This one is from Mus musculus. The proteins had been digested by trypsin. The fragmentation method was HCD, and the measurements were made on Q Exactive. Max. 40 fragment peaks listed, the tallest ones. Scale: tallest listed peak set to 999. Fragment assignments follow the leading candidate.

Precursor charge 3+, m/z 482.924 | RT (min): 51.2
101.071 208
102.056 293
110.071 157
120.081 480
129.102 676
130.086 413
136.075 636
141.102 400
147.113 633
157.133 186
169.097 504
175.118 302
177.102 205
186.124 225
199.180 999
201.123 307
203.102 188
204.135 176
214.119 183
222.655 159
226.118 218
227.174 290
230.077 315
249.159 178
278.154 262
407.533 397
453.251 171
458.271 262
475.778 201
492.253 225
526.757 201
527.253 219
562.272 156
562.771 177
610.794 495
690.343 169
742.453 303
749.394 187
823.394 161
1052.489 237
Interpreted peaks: [(147.113, "y1"), (823.394, "y6"), (1052.489, "y8"), (526.757, "y8++"), (562.272, "y9++"), (610.794, "y10++"), (407.533, "y10+++"), (227.174, "b2"), (129.102, "y1-H2O"), (130.086, "y1-NH3"), (199.180, "a2"), (101.071, "imm(Q)"), (102.056, "imm(E)"), (120.081, "imm(F)"), (562.771, "y9++ M+1")]
Ranked matches: {"IIPATQEEDRFK": "fairly confident"}
Modified residues: none
Chemical formula: C64H103N17O21
Intensity explained: 48%
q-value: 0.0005
From protein: MAGUK p55 subfamily member 3 (Mpp3, O88910)
Precursor neutral mass: 1445.750 Da